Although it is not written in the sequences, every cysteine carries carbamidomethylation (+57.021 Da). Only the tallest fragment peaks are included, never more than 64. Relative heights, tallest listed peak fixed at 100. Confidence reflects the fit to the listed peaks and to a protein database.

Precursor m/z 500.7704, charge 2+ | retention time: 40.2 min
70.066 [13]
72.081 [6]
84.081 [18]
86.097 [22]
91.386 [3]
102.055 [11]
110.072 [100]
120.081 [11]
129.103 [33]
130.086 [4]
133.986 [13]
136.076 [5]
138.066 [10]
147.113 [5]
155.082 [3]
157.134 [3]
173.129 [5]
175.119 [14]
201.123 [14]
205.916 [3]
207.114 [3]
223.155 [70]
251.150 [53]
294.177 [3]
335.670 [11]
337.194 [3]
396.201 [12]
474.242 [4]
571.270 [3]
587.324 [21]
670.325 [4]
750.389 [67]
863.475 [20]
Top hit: HLYLQGNR - 99%
Modifications: none; Calculated monoisotopic mass: 999.5250 Da; Precursor error: +1.2 ppm; Bond coverage: 5 of 7; Precursor neutral mass: 999.526 Da
Fragment ions: y1 = 175.12 | y4 = 474.24 | y5 = 587.32 | y6 = 750.39 | y7 = 863.48 | b2 = 251.15 | b3-H2O = 396.20 | a2 = 223.16 | imm L/I = 86.10 | imm H = 110.07 | imm Y = 136.08

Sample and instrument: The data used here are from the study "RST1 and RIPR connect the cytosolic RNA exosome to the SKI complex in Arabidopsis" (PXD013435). The sample originates from Arabidopsis thaliana. Experimental condition: strain: Col-0; material: flower buds. Proteolytic enzyme: trypsin. The instrument used was Q Exactive.